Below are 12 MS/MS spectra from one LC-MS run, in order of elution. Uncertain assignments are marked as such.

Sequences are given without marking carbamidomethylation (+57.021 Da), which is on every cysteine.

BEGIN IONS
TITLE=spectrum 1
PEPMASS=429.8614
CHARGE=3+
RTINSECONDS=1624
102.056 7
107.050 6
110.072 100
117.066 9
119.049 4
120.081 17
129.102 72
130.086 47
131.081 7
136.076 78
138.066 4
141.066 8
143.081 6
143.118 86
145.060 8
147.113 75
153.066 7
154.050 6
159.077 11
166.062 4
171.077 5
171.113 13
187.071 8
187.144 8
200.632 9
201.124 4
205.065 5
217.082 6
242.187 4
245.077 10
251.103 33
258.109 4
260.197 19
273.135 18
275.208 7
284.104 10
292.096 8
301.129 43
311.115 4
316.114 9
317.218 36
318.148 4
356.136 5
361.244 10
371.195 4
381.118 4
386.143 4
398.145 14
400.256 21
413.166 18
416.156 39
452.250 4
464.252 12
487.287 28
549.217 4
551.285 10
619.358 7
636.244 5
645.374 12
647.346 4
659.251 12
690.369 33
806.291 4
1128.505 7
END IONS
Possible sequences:
  DYHYGTSM[Oxidation]GLK (99%)
Molecular formula: C56H82N14O19S; Intensity explained: 73%
Ions assigned: 110.072: immonium H, 129.102: y1-H2O, 130.086: y1-NH3, 131.081: int(GT-CO), 136.076: immonium Y, 141.066: int(GT-H2O), 143.118: int(GL-CO), 147.113: y1, 159.077: int(GT), 171.113: int(GL), 205.065: int(M[Oxidation]G), 242.187: y2-H2O, 251.103: a2, 260.197: y2, 273.135: int(YH-CO), 292.096: int(SM[Oxidation]G), 301.129: int(YH), 317.218: y3, 318.148: int(M[Oxidation]GL), 398.145: b3-H2O, 400.256: y4-CH4SO, 416.156: b3, 464.252: y4, 487.287: y5-CH4SO, 551.285: y5, 636.244: b5

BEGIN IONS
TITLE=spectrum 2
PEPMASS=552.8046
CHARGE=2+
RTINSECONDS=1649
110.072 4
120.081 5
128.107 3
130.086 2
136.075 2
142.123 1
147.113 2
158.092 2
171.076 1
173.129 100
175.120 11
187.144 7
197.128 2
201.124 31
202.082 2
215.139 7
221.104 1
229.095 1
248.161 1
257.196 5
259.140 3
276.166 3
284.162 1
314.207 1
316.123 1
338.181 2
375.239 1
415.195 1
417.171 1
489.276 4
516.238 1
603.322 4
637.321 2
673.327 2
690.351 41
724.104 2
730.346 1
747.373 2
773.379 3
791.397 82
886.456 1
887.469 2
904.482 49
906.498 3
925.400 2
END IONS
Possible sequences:
  SIITSNNVTR (99%)
Molecular formula: C45H81N15O17; Intensity explained: 89%
Ions assigned: 158.092: y1-NH3, 173.129: a2, 175.120: y1, 187.144: int(IT-CO), 197.128: int(IT-H2O), 201.124: b2, 202.082: int(SN), 215.139: int(IT), 229.095: int(NN), 259.140: y2-NH3, 276.166: y2, 314.207: b3, 316.123: int(SNN), 375.239: y3, 415.195: int(SNNV), 417.171: int(TSNN), 489.276: y4, 603.322: y5, 673.327: y6-NH3, 690.351: y6, 773.379: y7-H2O, 791.397: y7, 887.469: y8-NH3, 904.482: y8

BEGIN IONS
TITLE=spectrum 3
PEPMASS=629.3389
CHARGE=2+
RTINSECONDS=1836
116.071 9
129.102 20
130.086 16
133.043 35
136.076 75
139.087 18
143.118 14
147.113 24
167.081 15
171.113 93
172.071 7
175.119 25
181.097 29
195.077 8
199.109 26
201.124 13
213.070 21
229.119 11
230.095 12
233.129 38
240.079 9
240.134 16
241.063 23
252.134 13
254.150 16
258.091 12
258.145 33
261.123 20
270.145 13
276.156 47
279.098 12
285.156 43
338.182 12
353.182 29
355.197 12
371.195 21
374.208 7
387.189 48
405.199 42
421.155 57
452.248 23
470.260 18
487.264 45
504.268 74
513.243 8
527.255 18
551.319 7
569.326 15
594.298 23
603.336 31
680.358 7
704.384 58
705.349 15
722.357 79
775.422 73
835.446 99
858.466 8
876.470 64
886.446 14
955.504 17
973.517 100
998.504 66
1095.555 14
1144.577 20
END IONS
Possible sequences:
  LGNPTATVVEEK (99%)
Molecular formula: C54H92N14O20; Intensity explained: 54%
Ions assigned: 129.102: y1-H2O, 130.086: y1-NH3, 143.118: a2, 147.113: y1, 171.113: b2, 172.071: int(GN), 181.097: int(PT-H2O), 199.109: int(PT), 201.124: int(TV), 229.119: int(VE), 252.134: int(PTA-H2O), 258.145: y2-H2O, 270.145: int(PTA), 276.156: y2, 285.156: b3, 371.195: int(PTAT), 387.189: y3-H2O, 405.199: y3, 470.260: int(PTATV), 487.264: y9 2+, 504.268: y4, 603.336: y5, 704.384: y6, 775.422: y7, 858.466: y8-H2O, 876.470: y8, 955.504: y9-H2O, 973.517: y9, 1144.577: y11
Another precursor seems to contribute: CPYLQQQYR (2+, m/z 628.30): 175.119: y1, 258.091: b2, 338.182: y2, 421.155: b3, 594.298: y4, 722.357: y5, 835.446: y6, 998.504: y7, 1095.555: y8

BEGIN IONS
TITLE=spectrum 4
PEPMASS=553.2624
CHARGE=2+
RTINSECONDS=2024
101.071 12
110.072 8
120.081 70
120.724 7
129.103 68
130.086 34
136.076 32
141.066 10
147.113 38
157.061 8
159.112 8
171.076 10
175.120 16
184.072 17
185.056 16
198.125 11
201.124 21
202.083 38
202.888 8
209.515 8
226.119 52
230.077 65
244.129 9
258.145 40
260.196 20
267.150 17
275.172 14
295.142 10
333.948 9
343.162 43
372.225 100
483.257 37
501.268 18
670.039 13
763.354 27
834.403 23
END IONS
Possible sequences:
  NDLFDEPQK (99%)
Molecular formula: C48H72N12O18; Intensity explained: 68%
Ions assigned: 101.071: immonium Q, 120.081: immonium F, 129.103: y1-H2O, 130.086: y1-NH3, 147.113: y1, 198.125: int(PQ-CO), 202.083: a2, 226.119: int(PQ), 230.077: b2, 258.145: y2-NH3, 275.172: y2, 343.162: b3, 372.225: y3, 483.257: y4-H2O, 501.268: y4

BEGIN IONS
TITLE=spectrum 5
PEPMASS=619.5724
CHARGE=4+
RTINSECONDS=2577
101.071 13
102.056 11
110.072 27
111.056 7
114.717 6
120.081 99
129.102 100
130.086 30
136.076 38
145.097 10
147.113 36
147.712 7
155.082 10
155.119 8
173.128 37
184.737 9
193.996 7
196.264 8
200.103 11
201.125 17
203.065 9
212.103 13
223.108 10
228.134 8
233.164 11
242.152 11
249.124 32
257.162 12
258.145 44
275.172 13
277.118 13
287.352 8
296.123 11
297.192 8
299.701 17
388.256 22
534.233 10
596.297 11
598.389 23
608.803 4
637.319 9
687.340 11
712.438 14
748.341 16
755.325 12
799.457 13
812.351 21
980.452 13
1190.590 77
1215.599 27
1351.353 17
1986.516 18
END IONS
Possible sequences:
  KSYFIQHSAQIDSGNSGGPLLQK (90%)
Molecular formula: C109H171N31O35; Intensity explained: 62%
Ions assigned: 101.071: immonium Q, 110.072: immonium H, 120.081: immonium F, 129.102: y1-H2O, 130.086: y1-NH3, 136.076: immonium Y, 147.113: y1, 155.082: int(GP), 200.103: int(AQ), 203.065: int(DS), 212.103: int(GGP), 242.152: int(IQ), 257.162: y2-H2O, 258.145: y2-NH3, 275.172: y2, 299.701: y5 2+, 388.256: y3, 598.389: y5, 712.438: y7, 799.457: y8, 1190.590: b10

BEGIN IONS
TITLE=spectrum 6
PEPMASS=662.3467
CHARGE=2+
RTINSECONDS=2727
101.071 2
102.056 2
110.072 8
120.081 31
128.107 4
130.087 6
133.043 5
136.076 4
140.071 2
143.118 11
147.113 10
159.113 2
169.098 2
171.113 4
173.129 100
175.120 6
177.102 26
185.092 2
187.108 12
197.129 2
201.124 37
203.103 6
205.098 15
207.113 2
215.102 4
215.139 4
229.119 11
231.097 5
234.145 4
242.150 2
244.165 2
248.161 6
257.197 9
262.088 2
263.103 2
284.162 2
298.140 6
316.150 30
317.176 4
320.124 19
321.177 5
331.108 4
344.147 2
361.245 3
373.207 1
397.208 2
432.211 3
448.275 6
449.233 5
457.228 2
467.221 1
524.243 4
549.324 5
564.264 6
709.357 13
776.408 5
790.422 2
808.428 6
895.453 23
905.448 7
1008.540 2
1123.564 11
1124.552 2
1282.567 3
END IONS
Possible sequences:
  SIDLSVCTSLTK (99%)
Molecular formula: C55H98N14O21S; Intensity explained: 57%
Ions assigned: 130.087: y1-NH3, 133.043: immonium C(cam), 147.113: y1, 159.113: int(SV-CO), 169.098: int(SV-H2O), 173.129: a2, 187.108: int(SV), 197.129: int(LT-H2O), 201.124: b2, 215.139: int(LT), 229.119: int(ID), 248.161: y2, 262.088: int(CT), 298.140: b3-H2O, 316.150: b3, 361.245: y3, 448.275: y4, 549.324: y5, 709.357: y6, 808.428: y7, 895.453: y8, 1008.540: y9, 1123.564: y10
Another precursor seems to contribute: GFDVELVDQSSK (2+, m/z 662.32): 205.098: b2, 234.145: y2, 320.124: b3, 321.177: y3, 449.233: y4, 564.264: y5

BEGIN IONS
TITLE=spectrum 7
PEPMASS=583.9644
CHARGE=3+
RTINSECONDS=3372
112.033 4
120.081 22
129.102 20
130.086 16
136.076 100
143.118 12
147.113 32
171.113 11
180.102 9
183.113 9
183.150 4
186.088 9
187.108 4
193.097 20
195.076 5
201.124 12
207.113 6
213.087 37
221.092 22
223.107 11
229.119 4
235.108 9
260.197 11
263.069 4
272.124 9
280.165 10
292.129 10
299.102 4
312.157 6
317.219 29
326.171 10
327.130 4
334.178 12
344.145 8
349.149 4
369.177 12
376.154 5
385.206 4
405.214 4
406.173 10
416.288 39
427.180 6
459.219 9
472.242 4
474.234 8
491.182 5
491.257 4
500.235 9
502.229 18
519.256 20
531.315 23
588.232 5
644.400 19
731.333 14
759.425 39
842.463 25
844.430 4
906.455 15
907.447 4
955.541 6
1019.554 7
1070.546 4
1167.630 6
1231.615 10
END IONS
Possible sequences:
  IGYANPDLM[Oxidation]DLDVGIK (99%)
Molecular formula: C77H124N18O26S; Intensity explained: 82%
Ions assigned: 129.102: y1-H2O, 130.086: y1-NH3, 136.076: immonium Y, 143.118: a2, 147.113: y1, 171.113: b2, 186.088: int(AN), 193.097: int(GY-CO), 201.124: int(DL-CO), 207.113: int(YA-CO), 213.087: int(PD), 221.092: int(GY), 229.119: int(DL), 235.108: int(YA), 260.197: y2, 263.069: int(M[Oxidation]D), 272.124: int(DVG), 292.129: int(GYA), 317.219: y3, 326.171: int(PDL), 327.130: int(NPD), 334.178: b3, 344.145: int(DLD), 349.149: int(YAN), 376.154: int(DLM[Oxidation]), 385.206: int(LDVG), 405.214: b4, 406.173: int(GYAN), 416.288: y4, 491.182: int(DLM[Oxidation]D), 502.229: b5-NH3, 519.256: b5, 531.315: y5, 588.232: int(PDLM[Oxidation]D), 644.400: y6, 731.333: b7, 759.425: y7, 842.463: y8-CH4SO, 844.430: b8, 906.455: y8, 955.541: y9-CH4SO, 1019.554: y9, 1167.630: y11-CH4SO, 1231.615: y11

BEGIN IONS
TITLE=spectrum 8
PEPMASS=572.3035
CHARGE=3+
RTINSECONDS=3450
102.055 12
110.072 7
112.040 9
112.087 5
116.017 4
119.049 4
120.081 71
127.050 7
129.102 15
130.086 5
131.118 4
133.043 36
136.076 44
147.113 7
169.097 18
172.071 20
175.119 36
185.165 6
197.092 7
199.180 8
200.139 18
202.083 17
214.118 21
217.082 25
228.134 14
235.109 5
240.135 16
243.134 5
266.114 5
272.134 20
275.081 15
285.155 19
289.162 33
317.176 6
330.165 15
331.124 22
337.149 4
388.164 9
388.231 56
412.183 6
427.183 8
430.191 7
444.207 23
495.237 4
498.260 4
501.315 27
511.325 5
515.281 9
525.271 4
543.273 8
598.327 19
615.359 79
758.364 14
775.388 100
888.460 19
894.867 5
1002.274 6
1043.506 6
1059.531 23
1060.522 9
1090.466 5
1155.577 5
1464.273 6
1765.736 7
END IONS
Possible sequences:
  VNSELIGNLCNLVNR (99%)
Molecular formula: C71H123N23O24S; Intensity explained: 71%
Ions assigned: 102.055: immonium E, 112.087: immonium R-NH3, 133.043: immonium C(cam), 172.071: int(GN), 175.119: y1, 197.092: b2-NH3, 200.139: int(NL-CO), 202.083: int(NS), 214.118: b2, 217.082: int(SE), 228.134: int(NL), 243.134: int(EL), 272.134: y2-NH3, 275.081: int(CN), 285.155: int(IGN), 289.162: y2, 330.165: int(SEL), 331.124: int(NSE), 388.164: int(NLC), 388.231: y3, 412.183: b4-H2O, 430.191: b4, 444.207: int(NSEL), 501.315: y4, 515.281: a5, 525.271: b5-H2O, 543.273: b5, 598.327: y5-NH3, 615.359: y5, 758.364: y6-NH3, 775.388: y6, 888.460: y7, 1059.531: y9, 1155.577: y10-NH3

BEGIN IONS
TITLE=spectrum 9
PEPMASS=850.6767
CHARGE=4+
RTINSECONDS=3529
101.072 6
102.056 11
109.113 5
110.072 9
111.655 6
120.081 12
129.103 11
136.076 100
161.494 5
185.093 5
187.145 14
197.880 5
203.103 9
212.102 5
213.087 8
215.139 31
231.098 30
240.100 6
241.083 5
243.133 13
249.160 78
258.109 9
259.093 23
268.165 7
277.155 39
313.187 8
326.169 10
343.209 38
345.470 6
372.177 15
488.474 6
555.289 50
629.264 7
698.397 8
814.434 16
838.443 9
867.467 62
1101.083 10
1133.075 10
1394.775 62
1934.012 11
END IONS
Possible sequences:
  YLEELTEEQTLVM[Oxidation]ESGHPLGLFPSKPDAPR (60%)
Ions assigned: 101.072: immonium Q, 102.056: immonium E, 110.072: immonium H, 120.081: immonium F, 136.076: immonium Y, 185.093: int(PS), 187.145: int(LT-CO), 203.103: int(TE-CO), 213.087: int(PD), 215.139: int(LT), 231.098: int(TE), 241.083: int(EE-H2O), 243.133: int(LE), 249.160: a2, 258.109: int(EQ), 259.093: int(EE), 268.165: int(PLG), 277.155: b2, 313.187: int(PSK), 343.209: y3, 372.177: int(LEE), 555.289: y5, 838.443: y16 2+, 867.467: y8, 1101.083: y21-CH4SO 2+, 1133.075: y21 2+, 1394.775: y13

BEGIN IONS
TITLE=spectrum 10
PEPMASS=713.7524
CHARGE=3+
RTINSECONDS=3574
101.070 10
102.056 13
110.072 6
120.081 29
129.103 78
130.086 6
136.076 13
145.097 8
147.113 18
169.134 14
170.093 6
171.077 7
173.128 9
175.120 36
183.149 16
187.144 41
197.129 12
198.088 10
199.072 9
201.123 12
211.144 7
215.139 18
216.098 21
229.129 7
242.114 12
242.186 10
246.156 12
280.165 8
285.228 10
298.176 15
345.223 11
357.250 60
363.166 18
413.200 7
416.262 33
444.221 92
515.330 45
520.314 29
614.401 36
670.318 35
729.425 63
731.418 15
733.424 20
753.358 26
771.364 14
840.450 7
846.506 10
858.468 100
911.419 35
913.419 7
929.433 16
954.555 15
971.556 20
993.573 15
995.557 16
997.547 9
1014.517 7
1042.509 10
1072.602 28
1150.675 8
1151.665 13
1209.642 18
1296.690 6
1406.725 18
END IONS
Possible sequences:
  IKPVTITGSGLTIEDVVAVAR (98%)
Molecular formula: C95H167N25O30; Intensity explained: 37%
Ions assigned: 102.056: immonium E, 175.120: y1, 211.144: b4-NH3 2+, 229.129: y2-NH3, 242.186: b2, 246.156: y2, 280.165: int(PVT-H2O), 298.176: int(PVT), 345.223: y3, 416.262: y4, 515.330: y5, 614.401: y6, 729.425: y7, 840.450: y8-H2O, 858.468: y8, 954.555: b10, 971.556: y9, 1072.602: y10, 1150.675: b12-H2O, 1151.665: b12-NH3
Another precursor seems to contribute: RTADPETASLVTNFIYPLK (3+, m/z 712.72): 147.113: y1, 357.250: y3, 444.221: b4, 520.314: y4, 670.318: b6, 771.364: b7, 929.433: b9, 995.557: y8

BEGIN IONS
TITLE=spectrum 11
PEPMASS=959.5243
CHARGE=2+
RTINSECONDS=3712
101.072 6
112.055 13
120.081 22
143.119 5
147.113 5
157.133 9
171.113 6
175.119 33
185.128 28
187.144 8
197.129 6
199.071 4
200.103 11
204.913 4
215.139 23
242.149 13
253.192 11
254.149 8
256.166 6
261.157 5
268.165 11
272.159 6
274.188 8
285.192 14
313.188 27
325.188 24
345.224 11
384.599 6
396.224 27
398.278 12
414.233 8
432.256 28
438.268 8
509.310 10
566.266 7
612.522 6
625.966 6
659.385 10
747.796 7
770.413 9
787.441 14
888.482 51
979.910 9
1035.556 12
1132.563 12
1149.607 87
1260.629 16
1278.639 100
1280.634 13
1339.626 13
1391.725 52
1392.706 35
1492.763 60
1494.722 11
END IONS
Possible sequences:
  LAAGLTIENFTQNISAVR (99%)
Molecular formula: C84H140N24O27; Intensity explained: 74%
Ions assigned: 101.072: immonium Q, 120.081: immonium F, 143.119: int(GL-CO), 157.133: a2, 171.113: int(GL), 175.119: y1, 185.128: b2, 187.144: int(LT-CO), 197.129: int(LT-H2O), 200.103: int(AAG), 215.139: int(LT), 242.149: int(AGL), 254.149: int(GLT-H2O), 256.166: b3, 272.159: int(GLT), 274.188: y2, 285.192: a4, 313.188: b4, 345.224: y3, 432.256: y4, 509.310: b6-H2O, 659.385: y6, 770.413: y7-NH3, 787.441: y7, 888.482: y8, 1035.556: y9, 1132.563: y10-NH3, 1149.607: y10, 1260.629: y11-H2O, 1278.639: y11, 1391.725: y12, 1492.763: y13

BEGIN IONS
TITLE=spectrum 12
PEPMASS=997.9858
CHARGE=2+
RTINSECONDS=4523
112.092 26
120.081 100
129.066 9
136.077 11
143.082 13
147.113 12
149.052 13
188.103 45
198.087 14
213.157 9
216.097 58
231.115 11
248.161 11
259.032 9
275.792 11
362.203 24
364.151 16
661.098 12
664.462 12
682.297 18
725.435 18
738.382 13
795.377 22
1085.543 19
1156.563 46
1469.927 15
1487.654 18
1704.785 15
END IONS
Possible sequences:
  NTFTDFIACAEHLINTK (90%)
Molecular formula: C88H135N23O28S; Intensity explained: 60%
Ions assigned: 120.081: immonium F, 147.113: y1, 188.103: a2, 198.087: b2-H2O, 216.097: b2, 248.161: y2, 362.203: y3, 364.151: int(FTD), 725.435: y6, 1085.543: y9, 1156.563: y10

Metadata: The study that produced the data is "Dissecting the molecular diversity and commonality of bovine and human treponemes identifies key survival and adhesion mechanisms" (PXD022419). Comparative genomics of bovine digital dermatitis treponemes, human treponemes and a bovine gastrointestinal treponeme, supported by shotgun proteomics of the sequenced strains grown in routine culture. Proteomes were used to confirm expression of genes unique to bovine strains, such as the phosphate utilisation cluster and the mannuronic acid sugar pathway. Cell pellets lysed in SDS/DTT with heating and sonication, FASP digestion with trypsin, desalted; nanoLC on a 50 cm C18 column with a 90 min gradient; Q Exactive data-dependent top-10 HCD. Recorded for this sample: organism: Treponema pedis; material: cell pellet. Proteolysis was carried out with trypsin. MS/MS acquired on Q Exactive.